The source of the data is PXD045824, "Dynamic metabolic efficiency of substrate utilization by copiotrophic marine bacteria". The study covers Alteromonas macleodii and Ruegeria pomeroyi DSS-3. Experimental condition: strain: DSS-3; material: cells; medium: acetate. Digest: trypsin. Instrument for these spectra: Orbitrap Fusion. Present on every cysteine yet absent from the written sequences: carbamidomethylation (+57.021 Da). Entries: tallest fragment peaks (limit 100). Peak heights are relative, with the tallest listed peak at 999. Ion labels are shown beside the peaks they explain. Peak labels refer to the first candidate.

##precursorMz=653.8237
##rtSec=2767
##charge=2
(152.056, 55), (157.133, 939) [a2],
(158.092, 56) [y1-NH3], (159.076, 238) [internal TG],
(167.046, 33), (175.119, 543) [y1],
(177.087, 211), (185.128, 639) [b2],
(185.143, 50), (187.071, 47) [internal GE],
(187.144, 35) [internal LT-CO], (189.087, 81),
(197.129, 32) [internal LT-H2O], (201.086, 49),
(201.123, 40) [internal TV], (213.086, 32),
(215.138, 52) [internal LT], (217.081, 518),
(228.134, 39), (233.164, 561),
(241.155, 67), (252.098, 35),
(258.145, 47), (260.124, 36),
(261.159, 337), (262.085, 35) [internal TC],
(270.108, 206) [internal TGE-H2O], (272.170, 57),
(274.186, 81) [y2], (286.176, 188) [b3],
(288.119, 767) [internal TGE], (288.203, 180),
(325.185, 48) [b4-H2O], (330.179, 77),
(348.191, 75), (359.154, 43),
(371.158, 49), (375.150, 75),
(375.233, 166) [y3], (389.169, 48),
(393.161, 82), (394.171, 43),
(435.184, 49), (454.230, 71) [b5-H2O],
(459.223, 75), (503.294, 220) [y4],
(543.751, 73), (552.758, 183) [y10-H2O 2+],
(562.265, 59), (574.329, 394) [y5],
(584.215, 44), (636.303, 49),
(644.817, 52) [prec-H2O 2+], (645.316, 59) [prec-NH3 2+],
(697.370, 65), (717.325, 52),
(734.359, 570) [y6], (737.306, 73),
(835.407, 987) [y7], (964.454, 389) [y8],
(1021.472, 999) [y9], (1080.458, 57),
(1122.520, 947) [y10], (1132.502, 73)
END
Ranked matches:
  ALTGETCAQTVR 0.99
Modifications: only the fixed ones; Molecular formula: C52H91N17O20S; Error: -1.4 ppm; Cleavages seen: 10 of 11; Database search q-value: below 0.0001; Protein match: Transcriptional regulator, AraC family (SPO3615, Q5LME8); Protein positions: 45-56; Protein's organism: Ruegeria pomeroyi; Measured neutral mass: 1305.633 Da